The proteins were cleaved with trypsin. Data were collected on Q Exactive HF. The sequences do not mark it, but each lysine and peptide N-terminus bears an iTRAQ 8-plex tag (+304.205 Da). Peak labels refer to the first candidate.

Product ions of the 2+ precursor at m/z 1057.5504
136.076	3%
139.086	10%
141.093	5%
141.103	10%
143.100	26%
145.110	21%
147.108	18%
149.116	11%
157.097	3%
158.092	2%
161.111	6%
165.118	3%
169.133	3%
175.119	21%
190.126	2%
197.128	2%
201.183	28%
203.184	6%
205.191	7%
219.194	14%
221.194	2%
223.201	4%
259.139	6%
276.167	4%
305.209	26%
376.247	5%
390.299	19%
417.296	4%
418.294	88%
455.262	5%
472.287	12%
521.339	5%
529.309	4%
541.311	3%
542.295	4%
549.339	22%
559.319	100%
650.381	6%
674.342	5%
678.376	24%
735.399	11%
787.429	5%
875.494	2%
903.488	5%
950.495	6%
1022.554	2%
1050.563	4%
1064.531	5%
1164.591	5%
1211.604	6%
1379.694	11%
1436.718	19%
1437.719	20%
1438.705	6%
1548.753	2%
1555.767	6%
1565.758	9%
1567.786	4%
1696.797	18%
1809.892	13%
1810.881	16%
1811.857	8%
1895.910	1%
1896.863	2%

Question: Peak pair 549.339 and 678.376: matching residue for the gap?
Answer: The gap amounts to 129.037; the matching residue is glutamate (E) at residue mass 129.043.

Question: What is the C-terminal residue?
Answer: Arginine (R)

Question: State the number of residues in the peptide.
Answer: 16 residues.

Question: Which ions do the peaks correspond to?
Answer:
y1 +R: 175.12
y2 +T: 276.17
y4 +PV: 472.29
y5 +S: 559.32
y6 +D: 674.34
y7 +L: 787.43
y8 +Y: 950.50
y9 +N: 1064.53
y10 +F: 1211.60
y12 +PA: 1379.69
y13 +G: 1436.72
y14 +E: 1565.76
y15 +M: 1696.80
b1 +I: 418.29
b2 +M: 549.34
b3 +E: 678.38
b4 +G: 735.40
b6 +PA: 903.49
b7 +F: 1050.56
b8 +N: 1164.59
b11 +YLD: 1555.77
y1-NH3: 158.09
y2-NH3: 259.14
y4-NH3: 455.26
y5-H2O: 541.31
y5-NH3: 542.30
a1: 390.30
a2: 521.34
a3: 650.38
a6: 875.49
internal-PV-CO: 169.13
internal-PV: 197.13
Y immonium: 136.08
whole tag: 305.21
y13 isotope: 1437.72

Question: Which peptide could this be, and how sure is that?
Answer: IMEGPAFNYLDSPVTR [secure, 99%]

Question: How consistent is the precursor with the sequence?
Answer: With a calculated m/z of 1057.5483, the error comes to +2.0 ppm.

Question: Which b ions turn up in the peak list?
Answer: b1, b2, b3, b4, b6, b7, b8 and b11.